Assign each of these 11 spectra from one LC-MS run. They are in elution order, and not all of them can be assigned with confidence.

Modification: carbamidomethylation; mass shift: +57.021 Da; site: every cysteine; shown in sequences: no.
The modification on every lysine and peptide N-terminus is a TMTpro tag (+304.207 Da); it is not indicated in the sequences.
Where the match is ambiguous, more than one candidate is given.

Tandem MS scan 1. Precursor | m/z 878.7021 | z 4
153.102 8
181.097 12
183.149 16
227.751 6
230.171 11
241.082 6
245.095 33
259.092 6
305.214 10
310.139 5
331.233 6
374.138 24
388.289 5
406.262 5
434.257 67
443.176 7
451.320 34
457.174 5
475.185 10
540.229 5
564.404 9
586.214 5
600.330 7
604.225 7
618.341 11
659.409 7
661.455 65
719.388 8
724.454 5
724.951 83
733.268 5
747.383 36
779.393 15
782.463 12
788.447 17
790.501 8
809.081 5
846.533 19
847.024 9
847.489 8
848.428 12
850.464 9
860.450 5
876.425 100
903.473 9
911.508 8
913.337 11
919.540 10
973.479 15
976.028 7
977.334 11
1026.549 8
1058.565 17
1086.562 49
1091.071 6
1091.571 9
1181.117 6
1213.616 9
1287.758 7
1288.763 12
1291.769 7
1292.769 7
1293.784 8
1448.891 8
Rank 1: EPSEEPLPM(ox)ETEEEDPKEEPIK selected as M+1
How sure: 98%
Share of listed intensity explained: 76%
Bonds covered: 17 of 21
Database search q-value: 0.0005
Peak identities:
- 451.320: y1
- 564.404: y2
- 661.455: y3
- 331.233: y3^2
- 790.501: y4
- 919.540: y5
- 1448.891: y7
- 724.951: y7^2
- 782.463: y8^2
- 911.508: y10^2
- 976.028: y11^2
- 1026.549: y12^2
- 1091.071: y13^2
- 809.081: y15^3
- 434.257: b1
- 618.341: b3
- 747.383: b4
- 876.425: b5
- 973.479: b6
- 1086.562: b7
- 600.330: b3-H2O
- 406.262: a1
- 719.388: a4
- 848.428: a5
- 1058.565: a7
- 241.082: int. EE-H2O
- 245.095: int. PM(ox)
- 259.092: int. EE
- 374.138: int. PM(ox)E
- 443.176: int. PSEE
- 475.185: int. PM(ox)ET
- 540.229: int. PSEEP
- 604.225: int. PM(ox)ETE
- 733.268: int. PM(ox)ETEE
- 788.447: int. PKEE
- 305.214: tag ion
- 1091.571: y13^2 M+1

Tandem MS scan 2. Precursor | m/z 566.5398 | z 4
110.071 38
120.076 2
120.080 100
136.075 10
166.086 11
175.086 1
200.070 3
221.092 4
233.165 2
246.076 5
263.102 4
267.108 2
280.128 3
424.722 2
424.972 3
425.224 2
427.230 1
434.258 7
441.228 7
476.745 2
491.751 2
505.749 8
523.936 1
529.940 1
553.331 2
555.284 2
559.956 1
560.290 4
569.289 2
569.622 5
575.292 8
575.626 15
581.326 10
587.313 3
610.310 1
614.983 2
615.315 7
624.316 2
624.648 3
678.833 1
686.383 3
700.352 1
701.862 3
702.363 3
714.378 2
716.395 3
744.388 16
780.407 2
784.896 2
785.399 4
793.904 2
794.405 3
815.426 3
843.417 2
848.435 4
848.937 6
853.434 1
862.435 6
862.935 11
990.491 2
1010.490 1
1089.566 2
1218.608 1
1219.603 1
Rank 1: EFYHEVHRPSHFLNF
How sure: 99%
Share of listed intensity explained: 77%
Bonds covered: 12 of 14
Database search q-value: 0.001
Cleavage: one end was not made by the enzyme
Peak identities:
- 166.086: y1
- 280.128: y2
- 434.258: b1
- 581.326: b2
- 744.388: b3
- 441.228: b4^2
- 1010.490: b5
- 505.749: b5^2
- 555.284: b6^2
- 701.862: b8^2
- 793.904: b10^2
- 862.435: b11^2
- 575.292: b11^3
- 624.316: b12^3
- 263.102: y2-NH3
- 843.417: y7-H2O
- 569.289: y9-NH3^2
- 784.896: b10-H2O^2
- 785.399: b10-NH3^2
- 853.434: b11-H2O^2
- 553.331: a2
- 716.395: a3
- 267.108: int. HE
- 110.071: H immonium
- 120.080: F immonium
- 136.075: Y immonium
- 575.626: b11^3 M+1
- 624.648: b12^3 M+1
- 702.363: b8^2 M+1
- 794.405: b10^2 M+1
- 862.935: b11^2 M+1

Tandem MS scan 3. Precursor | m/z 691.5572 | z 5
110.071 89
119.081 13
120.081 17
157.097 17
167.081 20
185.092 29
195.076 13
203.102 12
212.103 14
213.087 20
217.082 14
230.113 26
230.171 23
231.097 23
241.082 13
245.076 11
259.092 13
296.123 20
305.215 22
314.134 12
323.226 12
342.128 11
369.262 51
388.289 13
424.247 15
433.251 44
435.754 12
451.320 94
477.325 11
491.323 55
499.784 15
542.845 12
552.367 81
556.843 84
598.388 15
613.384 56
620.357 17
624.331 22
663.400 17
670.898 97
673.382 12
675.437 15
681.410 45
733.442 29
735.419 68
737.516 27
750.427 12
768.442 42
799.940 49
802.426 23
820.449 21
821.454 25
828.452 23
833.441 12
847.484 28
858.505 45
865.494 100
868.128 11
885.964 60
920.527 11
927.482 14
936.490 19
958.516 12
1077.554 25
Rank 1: KPFMLDEEGDTQTEETQPSETK selected as M+1
How sure: 95%
Share of listed intensity explained: 72%
Bonds covered: 15 of 21
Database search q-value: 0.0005
Peak identities:
- 451.320: y1
- 552.367: y2
- 681.410: y3
- 768.442: y4
- 865.494: y5
- 433.251: y5^2
- 737.516: b1
- 369.262: b1^2
- 491.323: b3^2
- 556.843: b4^2
- 613.384: b5^2
- 670.898: b6^2
- 735.419: b7^2
- 799.940: b8^2
- 828.452: b9^2
- 885.964: b10^2
- 936.490: b11^2
- 663.400: y3-H2O
- 750.427: y4-H2O
- 847.484: y5-H2O
- 424.247: y5-H2O^2
- 927.482: b11-H2O^2
- 157.097: int. PS-CO
- 167.081: int. PS-H2O
- 185.092: int. PS
- 203.102: int. TE-CO
- 212.103: int. TQ-H2O
- 213.087: int. TE-H2O
- 217.082: int. DT
- 230.113: int. TQ
- 231.097: int. TE
- 241.082: int. EE-H2O
- 245.076: int. DE
- 259.092: int. EE
- 296.123: int. PSE-H2O
- 314.134: int. PSE
- 120.081: F immonium
- 305.215: tag ion

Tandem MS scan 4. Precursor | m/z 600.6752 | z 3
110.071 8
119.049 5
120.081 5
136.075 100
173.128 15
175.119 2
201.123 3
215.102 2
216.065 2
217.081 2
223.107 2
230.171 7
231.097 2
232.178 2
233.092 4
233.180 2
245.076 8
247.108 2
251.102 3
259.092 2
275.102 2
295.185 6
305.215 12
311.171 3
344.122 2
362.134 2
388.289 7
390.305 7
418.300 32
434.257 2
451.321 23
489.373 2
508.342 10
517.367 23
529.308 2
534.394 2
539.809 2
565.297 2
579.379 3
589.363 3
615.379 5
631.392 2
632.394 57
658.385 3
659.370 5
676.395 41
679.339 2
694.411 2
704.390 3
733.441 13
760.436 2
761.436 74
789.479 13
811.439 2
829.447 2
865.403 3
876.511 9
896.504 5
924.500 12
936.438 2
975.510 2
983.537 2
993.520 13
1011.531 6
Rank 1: LVDEYSLN(-nh3)AGK
How sure: 75%
Peak identities:
- 451.321: y1
- 508.342: y2
- 579.379: y3
- 676.395: y4
- 789.479: y5
- 876.511: y6
- 418.300: b1
- 517.367: b2
- 632.394: b3
- 761.436: b4
- 924.500: b5
- 1011.531: b6
- 658.385: y4-H2O
- 659.370: y4-NH3
- 993.520: b6-H2O
- 390.305: a1
- 489.373: a2
- 733.441: a4
- 896.504: a5
- 983.537: a6
- 173.128: int. SL-CO
- 201.123: int. SL
- 215.102: int. VD
- 217.081: int. DE-CO
- 223.107: int. YS-CO
- 233.092: int. YS-H2O
- 245.076: int. DE
- 251.102: int. YS
- 136.075: Y immonium
- 305.215: tag ion

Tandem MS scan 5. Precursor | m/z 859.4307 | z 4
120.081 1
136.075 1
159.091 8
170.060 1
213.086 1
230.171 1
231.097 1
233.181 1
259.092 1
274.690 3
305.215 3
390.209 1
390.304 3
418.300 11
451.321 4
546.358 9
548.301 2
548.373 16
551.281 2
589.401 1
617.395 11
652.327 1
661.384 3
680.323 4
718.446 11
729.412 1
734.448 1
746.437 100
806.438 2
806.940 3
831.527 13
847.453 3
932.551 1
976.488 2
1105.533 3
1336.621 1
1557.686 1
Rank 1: QDLGEEETEETQQPPLGGEEPTWPK selected as M+2
How sure: 90%
Share of listed intensity explained: 24%
Bonds covered: 10 of 24
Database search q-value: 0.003
Peak identities:
- 451.321: y1
- 548.373: y2
- 274.690: y2^2
- 734.448: y3
- 932.551: y5
- 806.438: y12^2
- 548.301: b2
- 661.384: b3
- 847.453: b5
- 976.488: b6
- 1105.533: b7
- 551.281: int. PPLGGE
- 159.091: W immonium
- 305.215: tag ion
- 806.940: y12^2 M+1

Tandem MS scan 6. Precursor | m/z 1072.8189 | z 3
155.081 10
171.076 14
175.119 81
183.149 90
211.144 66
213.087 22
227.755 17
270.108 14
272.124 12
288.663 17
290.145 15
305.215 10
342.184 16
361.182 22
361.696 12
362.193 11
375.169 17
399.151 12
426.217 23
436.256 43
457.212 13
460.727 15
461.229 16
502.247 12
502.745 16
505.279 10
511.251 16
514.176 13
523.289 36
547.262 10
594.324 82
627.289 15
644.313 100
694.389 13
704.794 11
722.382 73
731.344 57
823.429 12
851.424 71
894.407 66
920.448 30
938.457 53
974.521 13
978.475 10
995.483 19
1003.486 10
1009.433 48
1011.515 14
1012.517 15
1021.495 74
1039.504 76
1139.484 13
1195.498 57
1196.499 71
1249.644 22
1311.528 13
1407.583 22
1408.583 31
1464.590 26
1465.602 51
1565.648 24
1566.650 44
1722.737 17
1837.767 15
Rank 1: MSAQESTPIMN(deam)GVTGPDGEDYSPWADR
How sure: 90%
Share of listed intensity explained: 82%
Bonds covered: 20 of 26
Peak identities:
- 175.119: y1
- 290.145: y2
- 361.182: y3
- 547.262: y4
- 644.313: y5
- 731.344: y6
- 894.407: y7
- 1009.433: y8
- 1195.498: y10
- 1407.583: y12
- 1464.590: y13
- 1565.648: y14
- 436.256: b1
- 523.289: b2
- 594.324: b3
- 722.382: b4
- 851.424: b5
- 938.457: b6
- 1039.504: b7
- 1249.644: b9
- 627.289: y5-NH3
- 505.279: b2-H2O
- 920.448: b6-H2O
- 1021.495: b7-H2O
- 694.389: a4
- 823.429: a5
- 1011.515: a7
- 155.081: int. GP
- 183.149: int. PI-CO
- 211.144: int. PI
- 213.087: int. PD
- 270.108: int. GPD
- 272.124: int. N(deam)GV
- 342.184: int. PIM
- 399.151: int. PDGE
- 457.212: int. PIMN(deam)
- 514.176: int. PDGED
- 305.215: tag ion
- 1012.517: a7 M+1
- 1196.499: y10 M+1
- 1408.583: y12 M+1
- 1566.650: y14 M+1

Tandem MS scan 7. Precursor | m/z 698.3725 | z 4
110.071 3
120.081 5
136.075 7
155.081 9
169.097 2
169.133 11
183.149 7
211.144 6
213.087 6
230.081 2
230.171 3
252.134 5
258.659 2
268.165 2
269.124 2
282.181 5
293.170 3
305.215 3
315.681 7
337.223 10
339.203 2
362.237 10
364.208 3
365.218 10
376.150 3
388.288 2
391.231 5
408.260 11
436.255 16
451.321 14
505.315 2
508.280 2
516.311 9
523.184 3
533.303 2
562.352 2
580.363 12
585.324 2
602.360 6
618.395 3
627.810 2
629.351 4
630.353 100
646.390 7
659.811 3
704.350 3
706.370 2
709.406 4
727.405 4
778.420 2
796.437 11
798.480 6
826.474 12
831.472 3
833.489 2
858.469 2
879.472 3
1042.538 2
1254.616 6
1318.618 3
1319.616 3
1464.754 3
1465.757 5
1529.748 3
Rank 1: GPGNPVPGPLAPLPDYM(ox)SEEK selected as M+1
How sure: 98%
Share of listed intensity explained: 75%
Bonds covered: 10 of 20
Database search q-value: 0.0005
Peak identities:
- 451.321: y1
- 580.363: y2
- 709.406: y3
- 796.437: y4
- 1318.618: y8
- 659.811: y8^2
- 362.237: b1
- 516.311: b3
- 630.353: b4
- 727.405: b5
- 826.474: b6
- 562.352: y2-H2O
- 778.420: y4-H2O
- 879.472: y5-CH4SO
- 1042.538: y6-CH4SO
- 1254.616: y8-CH4SO
- 627.810: y8-CH4SO^2
- 1464.754: y10-CH4SO
- 602.360: a4
- 798.480: a6
- 155.081: int. PG
- 169.097: int. AP
- 183.149: int. PL-CO
- 211.144: int. PL
- 213.087: int. PD
- 252.134: int. PGP
- 268.165: int. GPL
- 269.124: int. PGN
- 282.181: int. PLA
- 339.203: int. GPLA
- 365.218: int. PGPL
- 376.150: int. PDY
- 436.255: int. PGPLA
- 523.184: int. PDYM(ox)
- 136.075: Y immonium
- 305.215: tag ion
- 1319.616: y8 M+1
- 1465.757: y10-CH4SO M+1

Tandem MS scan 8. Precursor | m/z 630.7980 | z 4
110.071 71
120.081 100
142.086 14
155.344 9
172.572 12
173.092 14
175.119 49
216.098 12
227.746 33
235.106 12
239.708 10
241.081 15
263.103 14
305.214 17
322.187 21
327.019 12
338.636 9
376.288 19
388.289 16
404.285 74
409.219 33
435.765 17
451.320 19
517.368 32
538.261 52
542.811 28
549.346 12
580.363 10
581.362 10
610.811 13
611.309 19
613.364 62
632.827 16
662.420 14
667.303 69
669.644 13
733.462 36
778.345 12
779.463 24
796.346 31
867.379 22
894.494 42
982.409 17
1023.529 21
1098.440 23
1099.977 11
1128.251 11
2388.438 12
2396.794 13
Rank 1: VIDFDENTALDDAEEESFR selected as M+1
How sure: 85%
Close rivals: VIDFDEN(deam)TALDDAEEESFR, 10%
The 1 Da shift has two readings: isotope or deamidation.
Share of listed intensity explained: 55%
Bonds covered: 13 of 18
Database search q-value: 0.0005
Peak identities (top candidate):
- 175.119: y1
- 322.187: y2
- 409.219: y3
- 538.261: y4
- 667.303: y5
- 796.346: y6
- 867.379: y7
- 982.409: y8
- 404.285: b1
- 517.368: b2
- 779.463: b4
- 894.494: b5
- 1023.529: b6
- 376.288: a1
- 173.092: int. TA
- 216.098: int. NT
- 235.106: int. SF
- 263.103: int. DF
- 120.081: F immonium
- 305.214: tag ion

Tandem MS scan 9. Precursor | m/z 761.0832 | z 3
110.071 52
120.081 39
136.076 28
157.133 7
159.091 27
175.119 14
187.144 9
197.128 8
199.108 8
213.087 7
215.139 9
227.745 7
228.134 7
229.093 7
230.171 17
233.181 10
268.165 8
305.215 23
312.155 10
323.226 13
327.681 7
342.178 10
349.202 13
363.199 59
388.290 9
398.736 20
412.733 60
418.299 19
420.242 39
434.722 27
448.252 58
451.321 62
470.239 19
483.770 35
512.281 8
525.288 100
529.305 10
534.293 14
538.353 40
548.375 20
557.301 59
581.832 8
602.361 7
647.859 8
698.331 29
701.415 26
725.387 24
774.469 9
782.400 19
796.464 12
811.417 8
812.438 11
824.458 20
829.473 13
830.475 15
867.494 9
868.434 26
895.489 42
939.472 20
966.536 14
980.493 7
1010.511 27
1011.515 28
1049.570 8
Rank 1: N(deam)YDIGAALDTIQYSK
How sure: 90%
Share of listed intensity explained: 27%
Bonds covered: 10 of 14
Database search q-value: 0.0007
Peak identities:
- 451.321: y1
- 538.353: y2
- 701.415: y3
- 829.473: y4
- 420.242: b1
- 698.331: b3
- 811.417: b4
- 868.434: b5
- 939.472: b6
- 1010.511: b7
- 812.438: y4-NH3
- 136.076: Y immonium
- 305.215: tag ion
- 1011.515: b7 M+1

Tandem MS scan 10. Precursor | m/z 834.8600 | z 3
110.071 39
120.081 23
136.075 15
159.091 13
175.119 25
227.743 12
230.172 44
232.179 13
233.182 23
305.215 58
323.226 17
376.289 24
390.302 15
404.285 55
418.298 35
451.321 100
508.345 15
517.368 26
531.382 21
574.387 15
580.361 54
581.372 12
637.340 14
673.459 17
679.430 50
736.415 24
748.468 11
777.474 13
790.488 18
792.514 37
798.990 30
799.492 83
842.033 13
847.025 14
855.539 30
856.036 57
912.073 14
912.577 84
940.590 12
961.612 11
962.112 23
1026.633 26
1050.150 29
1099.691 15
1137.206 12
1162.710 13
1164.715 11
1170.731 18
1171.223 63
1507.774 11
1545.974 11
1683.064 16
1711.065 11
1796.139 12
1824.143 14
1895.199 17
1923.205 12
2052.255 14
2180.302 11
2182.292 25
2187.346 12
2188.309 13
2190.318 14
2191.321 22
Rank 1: VLGVQRPLLQ(deam)STIIVEK
How sure: 65%
Close rivals: VLGVQ(deam)RPLLQSTIIVEK, 5%
The fragments leave the site open.
Peak identities (top candidate):
- 451.321: y1
- 580.361: y2
- 679.430: y3
- 792.514: y4
- 1545.974: y11
- 1050.150: y16^2
- 404.285: b1
- 517.368: b2
- 574.387: b3
- 673.459: b4
- 799.492: b12^2
- 1711.065: b13
- 856.036: b13^2
- 1824.143: b14
- 912.577: b14^2
- 1923.205: b15
- 962.112: b15^2
- 2052.255: b16
- 1026.633: b16^2
- 940.590: b6-NH3
- 790.488: b12-H2O^2
- 847.025: b13-H2O^2
- 376.289: a1
- 1683.064: a13
- 1796.139: a14
- 305.215: tag ion

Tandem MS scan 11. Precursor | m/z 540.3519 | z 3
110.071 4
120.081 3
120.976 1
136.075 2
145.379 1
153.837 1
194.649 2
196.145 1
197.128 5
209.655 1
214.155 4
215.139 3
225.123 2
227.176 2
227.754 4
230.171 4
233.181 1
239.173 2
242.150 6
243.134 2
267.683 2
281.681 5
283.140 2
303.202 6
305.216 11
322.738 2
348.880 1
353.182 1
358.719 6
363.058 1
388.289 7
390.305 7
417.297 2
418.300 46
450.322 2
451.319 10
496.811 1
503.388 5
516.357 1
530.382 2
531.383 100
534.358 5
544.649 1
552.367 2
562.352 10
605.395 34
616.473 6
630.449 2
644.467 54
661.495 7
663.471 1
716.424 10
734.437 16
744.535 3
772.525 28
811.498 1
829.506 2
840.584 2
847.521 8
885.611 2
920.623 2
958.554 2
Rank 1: LLLQLEAT(-h2o)K
How sure: 90%
Share of listed intensity explained: 81%
Bonds covered: 8 of 8
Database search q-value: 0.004
Peak identities:
- 451.319: y1
- 534.358: y2
- 267.683: y2^2
- 605.395: y3
- 303.202: y3^2
- 734.437: y4
- 847.521: y5
- 418.300: b1
- 531.383: b2
- 644.467: b3
- 772.525: b4
- 885.611: b5
- 716.424: y4-H2O
- 358.719: y4-H2O^2
- 829.506: y5-H2O
- 958.554: y6-NH3
- 390.305: a1
- 503.388: a2
- 616.473: a3
- 744.535: a4
- 214.155: int. LQ-CO
- 215.139: int. LE-CO
- 225.123: int. LE-H2O
- 227.176: int. LL
- 242.150: int. LQ
- 243.134: int. LE
- 305.216: tag ion

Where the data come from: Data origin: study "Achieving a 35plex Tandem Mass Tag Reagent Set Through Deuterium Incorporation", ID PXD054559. Source organism: Homo sapiens. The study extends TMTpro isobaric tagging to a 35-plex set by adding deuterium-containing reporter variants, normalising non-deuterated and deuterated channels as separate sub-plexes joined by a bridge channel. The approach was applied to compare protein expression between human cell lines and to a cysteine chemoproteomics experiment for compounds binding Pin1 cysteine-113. Experimental condition: material: cells. Protease: trypsin. Fragmentation mode: HCD.